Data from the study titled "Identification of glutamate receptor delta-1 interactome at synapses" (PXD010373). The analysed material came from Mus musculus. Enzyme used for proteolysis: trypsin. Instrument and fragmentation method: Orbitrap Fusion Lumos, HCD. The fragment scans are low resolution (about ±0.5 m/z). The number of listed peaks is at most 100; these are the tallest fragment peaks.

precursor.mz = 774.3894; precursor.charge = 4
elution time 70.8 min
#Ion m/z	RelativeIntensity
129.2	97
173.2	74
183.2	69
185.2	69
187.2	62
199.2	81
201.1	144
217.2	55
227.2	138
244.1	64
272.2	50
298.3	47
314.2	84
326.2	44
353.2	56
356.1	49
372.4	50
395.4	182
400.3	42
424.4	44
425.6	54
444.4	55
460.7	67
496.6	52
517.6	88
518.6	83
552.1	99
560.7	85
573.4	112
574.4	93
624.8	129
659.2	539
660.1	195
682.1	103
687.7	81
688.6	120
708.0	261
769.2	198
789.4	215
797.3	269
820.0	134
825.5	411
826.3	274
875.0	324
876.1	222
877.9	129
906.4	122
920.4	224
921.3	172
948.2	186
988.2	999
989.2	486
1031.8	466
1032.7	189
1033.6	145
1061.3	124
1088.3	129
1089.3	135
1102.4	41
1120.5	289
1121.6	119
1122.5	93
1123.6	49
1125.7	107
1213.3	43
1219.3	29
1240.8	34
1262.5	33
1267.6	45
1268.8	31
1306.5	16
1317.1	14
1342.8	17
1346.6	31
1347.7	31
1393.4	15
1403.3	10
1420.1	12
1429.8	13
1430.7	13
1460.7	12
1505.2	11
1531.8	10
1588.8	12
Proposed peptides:
* RGSMNNEMLSPEVGPVRDPLADGVEVLGR (confidence 99%)
Error: -1.6 ppm
Explained intensity: 48%
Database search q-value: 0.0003
From protein: Membrane-associated phosphatidylinositol transfer protein 1 (Pitpnm1, O35954)
Taxon: Mus musculus
Measured neutral mass: 3093.528 Da
Order taken from the database: R1-E7, P11-E12, P15-R17, P19-V24, L27-R29
Marked peaks: a1 = 129.2; y3++ = 173.2; b7++ = 395.4; y4 = 444.4; b8++ = 460.7; b9++ = 517.6; b10++ = 560.7; y5 = 573.4; y19+++ = 659.2; b7 = 789.4; y15++ = 797.3; y16++ = 825.5; y17++ = 875.0; b8 = 920.4; y19++ = 988.2; y20++ = 1031.8; y21++ = 1088.3; b10-H2O = 1102.4; b10 = 1120.5; b10 13C = 1121.6; y11 = 1125.7; y12 = 1240.8; b12 = 1346.6; b12 13C = 1347.7